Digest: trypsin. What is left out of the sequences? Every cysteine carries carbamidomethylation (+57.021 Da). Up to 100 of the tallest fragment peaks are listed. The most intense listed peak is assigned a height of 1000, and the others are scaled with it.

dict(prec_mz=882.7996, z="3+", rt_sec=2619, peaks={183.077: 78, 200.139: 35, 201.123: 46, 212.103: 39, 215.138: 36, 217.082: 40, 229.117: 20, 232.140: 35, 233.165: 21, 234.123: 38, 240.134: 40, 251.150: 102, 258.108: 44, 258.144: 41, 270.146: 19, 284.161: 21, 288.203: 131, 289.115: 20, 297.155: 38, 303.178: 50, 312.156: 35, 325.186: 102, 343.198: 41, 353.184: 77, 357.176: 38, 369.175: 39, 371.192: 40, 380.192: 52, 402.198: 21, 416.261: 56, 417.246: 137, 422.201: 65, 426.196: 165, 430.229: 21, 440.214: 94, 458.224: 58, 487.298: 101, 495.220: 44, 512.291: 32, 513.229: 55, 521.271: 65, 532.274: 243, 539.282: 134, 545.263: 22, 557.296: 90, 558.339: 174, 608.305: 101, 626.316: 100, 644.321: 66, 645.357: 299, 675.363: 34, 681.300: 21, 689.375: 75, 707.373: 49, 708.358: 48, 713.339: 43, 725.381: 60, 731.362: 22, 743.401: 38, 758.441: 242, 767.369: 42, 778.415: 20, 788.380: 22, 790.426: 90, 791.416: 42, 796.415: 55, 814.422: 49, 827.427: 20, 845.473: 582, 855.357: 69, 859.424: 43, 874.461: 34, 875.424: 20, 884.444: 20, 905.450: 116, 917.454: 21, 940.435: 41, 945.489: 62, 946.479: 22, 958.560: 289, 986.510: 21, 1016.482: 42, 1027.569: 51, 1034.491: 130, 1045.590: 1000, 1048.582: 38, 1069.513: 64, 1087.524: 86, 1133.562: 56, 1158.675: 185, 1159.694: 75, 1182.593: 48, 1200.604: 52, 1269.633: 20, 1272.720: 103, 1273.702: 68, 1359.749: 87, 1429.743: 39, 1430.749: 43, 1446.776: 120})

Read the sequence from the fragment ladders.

The precursor has m/z 882.7996 and charge 3+, which gives a neutral mass of 2645.377 Da.

The y-ion series, read from the C-terminus, with a start of 19.018 (water plus a proton):
y2 288.203: +269.185 = tentatively L/I + R, order unknown
y3 417.246: +129.043 = E
y4 532.274: +115.028 = D
y5 645.357: +113.083 = L/I
y6 758.441: +113.084 = L/I
y7 845.473: +87.032 = S
y8 958.560: +113.087 = L/I
y9 1045.590: +87.030 = S
y10 1158.675: +113.085 = L/I
y11 1272.720: +114.045 = N
y12 1359.749: +87.029 = S
y13 1446.776: +87.027 = S
End of the y ladder to MH+: 1199.61 = an unread stretch

Starting from a proton (1.007), the b series reads from the N-terminus:
b 258.108: +257.101 = tentatively A + W, or C(+57.02) + P, or E + Q, order unknown
b 371.192: +113.084 = L/I
b 458.224: +87.032 = S
b 557.296: +99.072 = V
b 644.321: +87.025 = S
b 743.401: +99.080 = V
b 814.422: +71.021 = A
b 1087.524: +273.102 = tentatively C(+57.02) + L/I, or S + W, order unknown
b 1200.604: +113.080 = L/I

The steps fix <257.101>LSVSVA<273.102>LSSNLSLSLLDE<269.185>, where a mass stands for residues that they leave open. Read L as L or I.

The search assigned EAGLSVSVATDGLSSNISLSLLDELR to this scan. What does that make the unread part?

257.101 = EAG (calculated 257.101)
273.102 = TDG (calculated 273.096)
269.185 = LR (calculated 269.185)
Total: 2645.376 Da calculated, 2645.377 Da from the precursor.

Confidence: 99%
Identified fragments:
y2	288.203
y3	417.246
y4	532.274
y5	645.357
y6	758.441
y7	845.473
y8	958.560
y9	1045.590
y10	1158.675
y11	1272.720
y12	1359.749
y13	1446.776
b3	258.108
b4	371.192
b5	458.224
b6	557.296
b7	644.321
b8	743.401
b9	814.422
b12	1087.524
b13	1200.604
y9-H2O	1027.569
y13-NH3	1429.743
b2-H2O	183.077
b4-H2O	353.184
b5-H2O	440.214
b6-H2O	539.282
b7-H2O	626.316
b8-H2O	725.381
b9-H2O	796.415
b12-H2O	1069.513
b13-H2O	1182.593
b14-H2O	1269.633
a4	343.198
a5	430.229
int(LS)	201.123
int(TD)	217.082
int(LD)	229.117
int(GLS-H2O)	240.134
int(GLS)	258.144
int(SSN)	289.115
int(LSSN)	402.198
y13-NH3 isotope	1430.749